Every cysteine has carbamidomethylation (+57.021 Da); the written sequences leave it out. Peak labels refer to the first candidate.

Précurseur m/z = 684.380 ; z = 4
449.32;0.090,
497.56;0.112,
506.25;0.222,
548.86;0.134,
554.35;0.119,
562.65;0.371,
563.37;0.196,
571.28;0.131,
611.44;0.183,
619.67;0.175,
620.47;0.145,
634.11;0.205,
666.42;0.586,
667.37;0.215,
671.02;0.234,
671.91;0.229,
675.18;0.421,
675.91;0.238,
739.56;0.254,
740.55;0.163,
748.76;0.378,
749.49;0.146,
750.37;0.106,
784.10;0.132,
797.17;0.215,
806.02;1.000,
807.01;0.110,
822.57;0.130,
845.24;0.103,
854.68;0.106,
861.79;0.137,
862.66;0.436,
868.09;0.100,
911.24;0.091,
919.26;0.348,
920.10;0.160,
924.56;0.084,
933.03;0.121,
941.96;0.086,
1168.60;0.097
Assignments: 449.32 = b7++, 506.25 = b8++, 562.65 = b9++, 666.42 = b17+++, 739.56 = y6, 748.76 = y13++, 784.10 = b13++, 806.02 = y14++, 822.57 = y21+++, 862.66 = y15++, 919.26 = y16++, 933.03 = b16-H2O++, 941.96 = b16++
Leading candidate: K[+4.0251]HFGEFFNLNQTVQSTIEDIK[+4.0251]VK[+4.0251]
Confidence in the match: 99%
Modifications: a SILAC label on K1, a SILAC label on K21 and a SILAC label on K23
Bond coverage: 8 of 22
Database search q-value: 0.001
Organism: Homo sapiens
Measured neutral mass: 2733.491 Da
Residues whose order the peaks leave open: K1-H2, F3-F7, Q11-V13, Q14-T16, E18-K23

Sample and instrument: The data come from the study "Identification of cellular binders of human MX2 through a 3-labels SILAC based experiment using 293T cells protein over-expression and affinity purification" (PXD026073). Sample from Homo sapiens. Conditions of this sample: strain: 293T; material: cell lysate; extract: streptavidin affinity purification. Protease for the digest: trypsin. Source instrument: LTQ Orbitrap Velos. The fragment scans are low resolution (about ±0.5 m/z).